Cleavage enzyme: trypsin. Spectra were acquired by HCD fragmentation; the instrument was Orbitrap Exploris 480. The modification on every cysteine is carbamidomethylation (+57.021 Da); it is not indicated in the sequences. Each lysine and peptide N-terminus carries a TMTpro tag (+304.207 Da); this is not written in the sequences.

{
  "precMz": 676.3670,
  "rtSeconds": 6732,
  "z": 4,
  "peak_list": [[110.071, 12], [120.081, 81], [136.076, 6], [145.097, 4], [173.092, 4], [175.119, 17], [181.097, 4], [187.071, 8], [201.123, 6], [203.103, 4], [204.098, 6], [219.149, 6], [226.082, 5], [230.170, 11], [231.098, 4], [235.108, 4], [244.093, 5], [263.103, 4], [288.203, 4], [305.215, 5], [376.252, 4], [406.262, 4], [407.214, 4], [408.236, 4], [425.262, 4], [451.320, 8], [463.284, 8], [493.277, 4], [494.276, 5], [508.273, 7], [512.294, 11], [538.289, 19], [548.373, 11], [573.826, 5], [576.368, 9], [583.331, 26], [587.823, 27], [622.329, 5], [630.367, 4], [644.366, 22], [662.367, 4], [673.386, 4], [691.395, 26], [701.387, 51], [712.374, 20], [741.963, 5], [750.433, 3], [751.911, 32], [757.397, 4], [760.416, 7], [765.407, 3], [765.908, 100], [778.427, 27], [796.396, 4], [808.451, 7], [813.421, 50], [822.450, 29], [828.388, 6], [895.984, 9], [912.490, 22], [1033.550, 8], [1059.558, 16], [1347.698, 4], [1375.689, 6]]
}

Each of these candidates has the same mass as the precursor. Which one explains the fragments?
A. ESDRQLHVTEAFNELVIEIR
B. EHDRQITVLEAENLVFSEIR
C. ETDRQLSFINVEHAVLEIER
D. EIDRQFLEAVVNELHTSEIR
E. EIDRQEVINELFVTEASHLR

Option E: EIDRQEVINELFVTEASHLR. For the b and y ions, the match counts are 3 for A, 2 for B, 1 for C, 3 for D and 18 for E.

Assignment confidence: almost certain, 99%
Fragment annotation: 110.07 is imm. H, 120.08 is imm. F, 175.12 is y1, 201.12 is VT internal, 203.10 is TE-CO internal, 226.08 is NE-H2O internal, 231.10 is TE internal, 244.09 is NE internal, 288.20 is y2, 305.22 is cleaved tag, 406.26 is a1, 407.21 is y7++, 408.24 is y3-NH3, 425.26 is y3, 512.29 is y4, 538.29 is b6++, 583.33 is y5, 587.82 is b7++, 644.37 is b8++, 662.37 is b3, 701.39 is b9++, 712.37 is y6, 757.40 is b10-NH3++, 765.91 is b10++, 796.40 is y7-NH3, 813.42 is y7, 822.45 is b11++, 895.98 is b12++, 912.49 is y8, 1059.56 is y9